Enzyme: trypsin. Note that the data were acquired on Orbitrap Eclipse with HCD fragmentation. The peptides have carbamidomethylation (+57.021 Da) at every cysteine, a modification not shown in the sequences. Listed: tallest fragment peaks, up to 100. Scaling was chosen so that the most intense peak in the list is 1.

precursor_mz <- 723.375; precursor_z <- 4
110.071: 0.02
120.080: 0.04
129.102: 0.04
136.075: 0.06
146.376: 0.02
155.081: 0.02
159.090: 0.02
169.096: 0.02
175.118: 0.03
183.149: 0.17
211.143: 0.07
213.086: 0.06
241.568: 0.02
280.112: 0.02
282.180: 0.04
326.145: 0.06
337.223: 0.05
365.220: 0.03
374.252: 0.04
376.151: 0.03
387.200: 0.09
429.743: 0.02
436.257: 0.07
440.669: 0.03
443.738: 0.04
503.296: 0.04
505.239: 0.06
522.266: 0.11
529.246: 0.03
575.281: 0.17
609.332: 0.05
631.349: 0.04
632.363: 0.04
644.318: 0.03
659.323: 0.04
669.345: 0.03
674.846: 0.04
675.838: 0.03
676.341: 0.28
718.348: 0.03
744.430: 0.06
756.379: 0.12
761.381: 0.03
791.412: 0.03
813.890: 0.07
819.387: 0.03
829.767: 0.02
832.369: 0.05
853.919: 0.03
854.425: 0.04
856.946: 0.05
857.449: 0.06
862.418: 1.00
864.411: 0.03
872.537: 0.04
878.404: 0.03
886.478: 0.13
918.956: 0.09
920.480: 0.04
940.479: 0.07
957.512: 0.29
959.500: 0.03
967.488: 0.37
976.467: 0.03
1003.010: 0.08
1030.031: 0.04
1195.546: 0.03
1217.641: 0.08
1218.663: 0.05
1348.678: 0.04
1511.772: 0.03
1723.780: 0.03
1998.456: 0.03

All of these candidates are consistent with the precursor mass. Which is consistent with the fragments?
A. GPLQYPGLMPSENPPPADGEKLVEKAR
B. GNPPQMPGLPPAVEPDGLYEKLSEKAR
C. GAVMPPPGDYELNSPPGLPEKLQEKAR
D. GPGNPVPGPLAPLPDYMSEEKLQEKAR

Pick D, GPGNPVPGPLAPLPDYMSEEKLQEKAR.

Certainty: 98%
Annotation:
136.08,Imm-Y
155.08,b2
169.10,internal AP
175.12,y1
183.15,internal PL-28
211.14,internal PL
213.09,internal PD
282.18,internal PLA
326.15,b4
365.22,internal PGPL
374.25,y3
376.15,internal PDY
436.26,internal PGPLA
503.30,y4
505.24,b6-17
522.27,b6
575.28,y14^3
609.33,y10^2
631.35,y5
659.32,b8-17
674.85,y11^2
676.34,b8
744.43,y6
756.38,y12^2
813.89,y13^2
853.92,y14-17^2
854.43,y14-17^2+i
862.42,y14^2
872.54,y7
886.48,b10
918.96,y15^2
940.48,b11-17
957.51,b11
967.49,y16^2
1003.01,y17^2
1217.64,y10
1348.68,y11
1511.77,y12